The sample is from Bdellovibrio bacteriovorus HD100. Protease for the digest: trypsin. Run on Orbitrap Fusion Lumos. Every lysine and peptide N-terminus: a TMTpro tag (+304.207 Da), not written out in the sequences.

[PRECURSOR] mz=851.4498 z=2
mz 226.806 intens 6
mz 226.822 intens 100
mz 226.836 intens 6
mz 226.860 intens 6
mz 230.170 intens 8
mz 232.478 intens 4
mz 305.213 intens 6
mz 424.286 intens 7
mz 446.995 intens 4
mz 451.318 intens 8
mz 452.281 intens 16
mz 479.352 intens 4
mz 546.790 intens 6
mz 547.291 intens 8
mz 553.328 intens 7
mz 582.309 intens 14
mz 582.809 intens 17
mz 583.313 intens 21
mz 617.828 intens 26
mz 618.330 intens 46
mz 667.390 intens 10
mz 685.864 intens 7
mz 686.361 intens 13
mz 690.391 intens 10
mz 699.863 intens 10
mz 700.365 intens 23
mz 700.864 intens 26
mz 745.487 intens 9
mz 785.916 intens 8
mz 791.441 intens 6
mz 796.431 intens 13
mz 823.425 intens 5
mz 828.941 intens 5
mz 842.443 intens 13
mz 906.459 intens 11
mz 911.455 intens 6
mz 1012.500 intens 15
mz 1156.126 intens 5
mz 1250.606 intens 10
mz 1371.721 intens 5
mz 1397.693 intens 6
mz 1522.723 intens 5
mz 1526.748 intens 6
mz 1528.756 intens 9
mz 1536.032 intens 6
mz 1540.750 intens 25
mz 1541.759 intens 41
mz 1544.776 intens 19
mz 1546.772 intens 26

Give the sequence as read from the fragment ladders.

With m/z 851.4498 and charge 2+, the precursor has a neutral mass of 1700.885 Da.

From a start of water plus a proton (19.018), the y ions read from the C-terminal end:
y1 451.318: +432.300 = K(+304.21)
y3 667.390: +216.072 = a gap (could be D + T, or E + S, in either order)
y4 796.431: +129.041 = E
y5 911.455: +115.024 = D
y6 1012.500: +101.045 = T
y8 1250.606: +238.106 = a gap (could be H + T, in either order)
Taking the last y ion from MH+ leaves 451.29 = F with the terminal +304.21

Start at 1.007 (a proton) and follow the b series from the N-terminus:
b1 452.281: +451.274 = F with the terminal +304.21
b2 553.328: +101.047 = T
b3 690.391: +137.063 = H
b4 791.441: +101.050 = T
b5 906.459: +115.018 = D

From these steps alone: FTHTDE[216.072]K.

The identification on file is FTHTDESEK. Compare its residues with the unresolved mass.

216.072 = SE (calculated 216.075)
Whole peptide: calculated 1700.887 Da, measured 1700.885.

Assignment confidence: 0.99
Assigned peaks:
452.281 b1
1012.500 y6
796.431 y4
842.443 precursor-18^2
906.459 b5
690.391 b3
1250.606 y8
667.390 y3
451.318 y1
553.328 b2
424.286 a1
911.455 y5
305.213 intact tag
791.441 b4